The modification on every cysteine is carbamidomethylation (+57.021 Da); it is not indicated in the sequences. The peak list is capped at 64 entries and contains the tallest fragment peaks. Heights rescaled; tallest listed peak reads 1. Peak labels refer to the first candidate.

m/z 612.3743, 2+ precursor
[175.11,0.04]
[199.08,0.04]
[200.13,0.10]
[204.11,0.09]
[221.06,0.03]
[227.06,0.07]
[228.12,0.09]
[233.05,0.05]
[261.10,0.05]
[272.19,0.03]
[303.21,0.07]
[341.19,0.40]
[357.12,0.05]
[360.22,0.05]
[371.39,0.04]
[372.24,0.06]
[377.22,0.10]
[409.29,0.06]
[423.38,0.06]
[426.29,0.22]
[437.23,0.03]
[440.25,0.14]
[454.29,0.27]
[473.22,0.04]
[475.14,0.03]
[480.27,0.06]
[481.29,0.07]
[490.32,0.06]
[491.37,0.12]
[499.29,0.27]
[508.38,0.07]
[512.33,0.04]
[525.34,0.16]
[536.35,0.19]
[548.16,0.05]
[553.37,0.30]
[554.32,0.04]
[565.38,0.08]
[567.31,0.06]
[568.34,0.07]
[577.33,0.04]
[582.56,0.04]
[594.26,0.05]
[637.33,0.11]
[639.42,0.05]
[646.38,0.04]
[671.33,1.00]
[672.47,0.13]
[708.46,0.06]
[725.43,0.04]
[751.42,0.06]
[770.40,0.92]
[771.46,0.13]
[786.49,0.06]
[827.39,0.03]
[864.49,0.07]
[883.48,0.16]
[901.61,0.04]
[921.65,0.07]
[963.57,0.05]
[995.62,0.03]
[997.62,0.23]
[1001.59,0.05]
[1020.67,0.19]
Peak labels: y2+ at 204.11; y3+ at 303.21; y5+ at 499.29; y7+ at 671.33; y8+ at 770.40; y9+ at 883.48; y10+ at 997.62; b2+ at 227.06; b3+ at 341.19; b4+ at 454.29; b5+ at 553.37; b7+ at 725.43; b9+ at 921.65; b10+ at 1020.67; y5-H2O+ at 481.29; b4-NH3+ at 437.23; b5-NH3+ at 536.35; b7-NH3+ at 708.46; a2+ at 199.08; a4+ at 426.29; a5+ at 525.34; b5+ isotope at 554.32; y7+ isotope at 672.47; y8+ isotope at 771.46
Interpretation: LLNIVGDPVVGK
Confidence: firm, 99%
PTMs: none | Molecular formula: C56H98N14O16 | Theoretical neutral mass: 1222.7285 Da | Bonds covered: 7 of 11 | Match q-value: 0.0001 | Residues whose order the peaks leave open: G6-D7, P8-V9, G11-K12

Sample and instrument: The biological material was derived from Leishmania donovani. Mid-log promastigotes lysed in SDS/urea buffer; S-Trap trypsin digestion or short-run SDS-PAGE in-gel digestion with trypsin or chymotrypsin; C18 desalting; nanoLC (180 min gradient, C18) on LTQ-Orbitrap Velos Pro, top-20 DDA with dynamic exclusion. Peptides were generated by digestion with trypsin. The experiment used LTQ Orbitrap Velos as its mass spectrometer. Fragments were measured at unit resolution, so match them within 0.5 m/z.